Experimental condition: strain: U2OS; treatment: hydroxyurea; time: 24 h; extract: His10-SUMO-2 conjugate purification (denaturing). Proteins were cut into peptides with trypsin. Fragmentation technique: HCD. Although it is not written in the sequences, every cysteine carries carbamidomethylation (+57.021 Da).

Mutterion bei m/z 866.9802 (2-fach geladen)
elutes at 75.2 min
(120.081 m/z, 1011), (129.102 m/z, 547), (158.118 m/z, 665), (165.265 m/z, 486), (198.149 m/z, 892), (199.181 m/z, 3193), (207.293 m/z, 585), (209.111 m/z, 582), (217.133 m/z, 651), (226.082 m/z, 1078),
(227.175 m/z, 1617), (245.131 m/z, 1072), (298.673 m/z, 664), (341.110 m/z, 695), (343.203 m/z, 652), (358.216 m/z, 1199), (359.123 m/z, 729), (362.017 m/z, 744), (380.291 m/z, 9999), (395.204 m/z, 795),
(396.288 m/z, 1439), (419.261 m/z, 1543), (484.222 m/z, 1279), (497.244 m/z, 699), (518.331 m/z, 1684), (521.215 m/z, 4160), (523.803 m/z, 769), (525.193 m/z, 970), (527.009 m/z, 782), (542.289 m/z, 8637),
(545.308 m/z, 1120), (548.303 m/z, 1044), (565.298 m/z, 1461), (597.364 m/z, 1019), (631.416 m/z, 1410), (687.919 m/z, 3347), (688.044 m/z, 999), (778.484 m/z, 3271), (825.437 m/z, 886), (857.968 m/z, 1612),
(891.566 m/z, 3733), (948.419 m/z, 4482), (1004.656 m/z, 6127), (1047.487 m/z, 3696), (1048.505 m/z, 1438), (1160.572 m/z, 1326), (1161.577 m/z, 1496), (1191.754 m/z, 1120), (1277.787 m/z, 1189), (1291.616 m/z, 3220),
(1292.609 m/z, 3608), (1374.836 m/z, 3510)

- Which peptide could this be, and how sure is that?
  {"ENDPSSVLLFLVGSKK": "99%"}

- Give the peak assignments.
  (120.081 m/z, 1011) Imm-F, (129.102 m/z, 547) y1-H2O+, (158.118 m/z, 665) n/a, (165.265 m/z, 486) n/a, (198.149 m/z, 892) n/a, (199.181 m/z, 3193) n/a, (207.293 m/z, 585) n/a, (209.111 m/z, 582) n/a, (217.133 m/z, 651) n/a, (226.082 m/z, 1078) b2-H2O+,
(227.175 m/z, 1617) n/a, (245.131 m/z, 1072) n/a, (298.673 m/z, 664) n/a, (341.110 m/z, 695) b3-H2O+, (343.203 m/z, 652) n/a, (358.216 m/z, 1199) n/a, (359.123 m/z, 729) b3+, (362.017 m/z, 744) n/a, (380.291 m/z, 9999) n/a, (395.204 m/z, 795) n/a,
(396.288 m/z, 1439) n/a, (419.261 m/z, 1543) y4+, (484.222 m/z, 1279) n/a, (497.244 m/z, 699) n/a, (518.331 m/z, 1684) y5+, (521.215 m/z, 4160) n/a, (523.803 m/z, 769) n/a, (525.193 m/z, 970) b5-H2O+, (527.009 m/z, 782) n/a, (542.289 m/z, 8637) n/a,
(545.308 m/z, 1120) n/a, (548.303 m/z, 1044) n/a, (565.298 m/z, 1461) n/a, (597.364 m/z, 1019) internal PSSVLL, (631.416 m/z, 1410) y6+, (687.919 m/z, 3347) y13++, (688.044 m/z, 999) n/a, (778.484 m/z, 3271) y7+, (825.437 m/z, 886) n/a, (857.968 m/z, 1612) prec-H2O++,
(891.566 m/z, 3733) y8+, (948.419 m/z, 4482) n/a, (1004.656 m/z, 6127) y9+, (1047.487 m/z, 3696) n/a, (1048.505 m/z, 1438) n/a, (1160.572 m/z, 1326) n/a, (1161.577 m/z, 1496) n/a, (1191.754 m/z, 1120) n/a, (1277.787 m/z, 1189) y12+, (1291.616 m/z, 3220) n/a,
(1292.609 m/z, 3608) n/a, (1374.836 m/z, 3510) y13+

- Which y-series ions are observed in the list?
  y4, y5, y6, y7, y8, y9, y12 and y13.

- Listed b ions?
  b3.

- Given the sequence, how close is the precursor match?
  Calculation gives m/z 866.9776, hence an error of +3.0 ppm.

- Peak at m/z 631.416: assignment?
  The peak at m/z 631.416 is y6+: the last 6 residues (LVGSKK), charge 1+.